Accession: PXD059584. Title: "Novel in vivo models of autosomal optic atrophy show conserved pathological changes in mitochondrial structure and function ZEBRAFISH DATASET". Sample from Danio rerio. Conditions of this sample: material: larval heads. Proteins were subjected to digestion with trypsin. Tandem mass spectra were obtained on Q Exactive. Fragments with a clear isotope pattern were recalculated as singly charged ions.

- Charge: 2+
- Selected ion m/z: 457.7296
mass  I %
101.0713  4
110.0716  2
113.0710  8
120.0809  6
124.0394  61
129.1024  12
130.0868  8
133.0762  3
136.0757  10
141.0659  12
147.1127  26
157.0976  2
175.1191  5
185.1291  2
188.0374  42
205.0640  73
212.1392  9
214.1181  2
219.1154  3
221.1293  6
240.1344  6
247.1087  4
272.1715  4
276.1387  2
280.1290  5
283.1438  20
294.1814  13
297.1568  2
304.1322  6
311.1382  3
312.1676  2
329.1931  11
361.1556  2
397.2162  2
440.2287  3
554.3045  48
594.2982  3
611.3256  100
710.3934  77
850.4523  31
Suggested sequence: GM[Oxidation]VGPQGPR
Certainty: very high
Mods: oxidation on M2 | Elemental formula: C37H63N13O12S | Precursor error: +0.7 ppm | Explained intensity: 60% | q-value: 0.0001 | Protein's organism: Danio rerio | Neutral mass: 913.445 Da | Stretches of unproven order: G1-M2, P5-Q6
Matched peaks: {"101.0713": "imm(Q)", "129.1024": "internal VG-CO", "141.0659": "b2-CH4SO", "157.0976": "internal VG", "175.1191": "y1", "205.0640": "b2", "219.1154": "internal M[Oxidation]V-CO", "240.1344": "b3-CH4SO", "247.1087": "internal M[Oxidation]V", "272.1715": "y2", "276.1387": "a3", "297.1568": "b4-CH4SO", "304.1322": "b3", "312.1676": "y3-NH3", "329.1931": "y3", "361.1556": "b4", "440.2287": "y4-NH3", "554.3045": "y5", "594.2982": "y6-NH3", "611.3256": "y6", "710.3934": "y7"}